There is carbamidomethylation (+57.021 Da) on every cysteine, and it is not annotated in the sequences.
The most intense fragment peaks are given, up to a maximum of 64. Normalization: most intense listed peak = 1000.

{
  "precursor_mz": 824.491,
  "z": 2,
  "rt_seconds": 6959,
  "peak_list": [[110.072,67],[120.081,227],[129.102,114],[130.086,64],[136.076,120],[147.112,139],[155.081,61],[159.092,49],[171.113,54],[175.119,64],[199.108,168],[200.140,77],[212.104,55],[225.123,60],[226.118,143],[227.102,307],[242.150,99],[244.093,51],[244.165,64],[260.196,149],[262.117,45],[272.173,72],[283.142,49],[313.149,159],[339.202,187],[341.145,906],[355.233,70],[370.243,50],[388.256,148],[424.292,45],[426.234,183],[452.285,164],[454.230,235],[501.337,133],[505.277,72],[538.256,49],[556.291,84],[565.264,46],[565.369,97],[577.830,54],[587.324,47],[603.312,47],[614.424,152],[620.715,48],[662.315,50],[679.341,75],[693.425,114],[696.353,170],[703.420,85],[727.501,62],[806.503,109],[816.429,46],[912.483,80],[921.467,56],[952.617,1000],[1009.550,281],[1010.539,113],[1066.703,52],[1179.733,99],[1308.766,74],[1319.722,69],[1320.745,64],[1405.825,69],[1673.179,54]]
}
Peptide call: (fo)-ITPENLPQILLQLK
Conf.: 85%
Runners-up: n/a
Modifications: formylation on the N-terminus | Monoisotopic mass: 1646.9607 Da | Matched intensity: 57% | Source protein: Matrin-3 (MATR3, P43243) | Organism: Homo sapiens | Precursor neutral mass: 1646.967 Da | Order not shown by the fragments: I1-T2, N5-L6, P7-Q8
Marked peaks: 147.112 [y1]; 260.196 [y2]; 388.256 [y3]; 501.337 [y4]; 614.424 [y5]; 727.501 [y6]; 952.617 [y8]; 1179.733 [y10]; 1308.766 [y11]; 1405.825 [y12]; 703.420 [y12²⁺]; 696.353 [b6]; 921.467 [b8]; 129.102 [y1-H2O]; 130.086 [y1-NH3]; 370.243 [y3-H2O]; 225.123 [b2-H2O]; 565.264 [b5-H2O]; 679.341 [b6-NH3]; 339.202 [internal LPQ]; 341.145 [internal PEN]; 355.233 [internal QIL]; 452.285 [internal LPQI]; 454.230 [internal PENL]; 565.369 [internal PQILL]; 693.425 [internal PQILLQ]

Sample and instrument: The analysed material came from Homo sapiens. Androgen-sensitive VCaP prostate cancer cells were stimulated with the synthetic androgen R1881 and treated with the AR antagonist darolutamide, and profiled by label-free proteomics at two time points. The study compares protein responses with transcript responses to androgen stimulation and AR inhibition. The digestion used trypsin. Tandem mass spectra were obtained on Q Exactive Plus by means of HCD fragmentation.